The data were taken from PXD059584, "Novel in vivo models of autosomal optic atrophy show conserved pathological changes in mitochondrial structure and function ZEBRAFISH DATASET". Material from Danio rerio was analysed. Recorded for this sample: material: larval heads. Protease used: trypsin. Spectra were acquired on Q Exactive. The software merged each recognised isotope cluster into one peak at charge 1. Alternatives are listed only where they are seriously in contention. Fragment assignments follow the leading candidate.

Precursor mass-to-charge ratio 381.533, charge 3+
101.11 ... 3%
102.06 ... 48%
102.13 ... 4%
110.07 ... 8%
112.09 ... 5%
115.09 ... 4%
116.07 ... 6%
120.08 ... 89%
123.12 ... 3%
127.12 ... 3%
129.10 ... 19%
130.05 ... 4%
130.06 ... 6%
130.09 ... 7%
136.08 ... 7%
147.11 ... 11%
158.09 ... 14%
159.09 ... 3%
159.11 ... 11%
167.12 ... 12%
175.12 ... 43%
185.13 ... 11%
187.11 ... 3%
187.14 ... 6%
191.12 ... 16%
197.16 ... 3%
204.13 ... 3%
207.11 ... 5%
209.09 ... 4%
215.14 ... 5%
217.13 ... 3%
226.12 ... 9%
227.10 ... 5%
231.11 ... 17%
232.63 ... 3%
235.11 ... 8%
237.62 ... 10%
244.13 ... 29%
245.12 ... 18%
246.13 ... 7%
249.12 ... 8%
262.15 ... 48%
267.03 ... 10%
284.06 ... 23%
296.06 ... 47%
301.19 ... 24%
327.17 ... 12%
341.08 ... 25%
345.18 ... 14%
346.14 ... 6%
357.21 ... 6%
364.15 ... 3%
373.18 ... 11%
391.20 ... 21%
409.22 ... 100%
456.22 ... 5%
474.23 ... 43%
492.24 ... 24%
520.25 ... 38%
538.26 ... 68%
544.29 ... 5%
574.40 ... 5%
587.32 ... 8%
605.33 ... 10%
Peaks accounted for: {"101.11": "a1", "102.06": "imm E", "112.09": "imm R-NH3", "120.08": "imm F", "158.09": "y1-NH3", "175.12": "y1", "187.14": "int. TL-CO", "207.11": "int. FS-CO", "215.14": "int. TL", "226.12": "b2-H2O", "227.10": "b2-NH3", "231.11": "int. FT-H2O", "235.11": "int. FS", "237.62": "b4-H2O²⁺", "244.13": "b2", "245.12": "y2-NH3", "249.12": "int. FT", "262.15": "y2", "346.14": "int. DFT-H2O", "364.15": "int. DFT", "391.20": "b3", "409.22": "y3", "474.23": "b4-H2O", "492.24": "b4", "520.25": "y4-H2O", "538.26": "y4", "587.32": "b5-H2O", "605.33": "b5"}
Leading candidate: KDFTLEFSR
How sure: 0.99
Modified residues: none; Theoretical neutral mass: 1141.5768 Da; Bonds covered: 7 of 8; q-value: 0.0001; Taxon: Danio rerio; Measured neutral mass: 1141.577 Da; Residues whose order the peaks leave open: K1-D2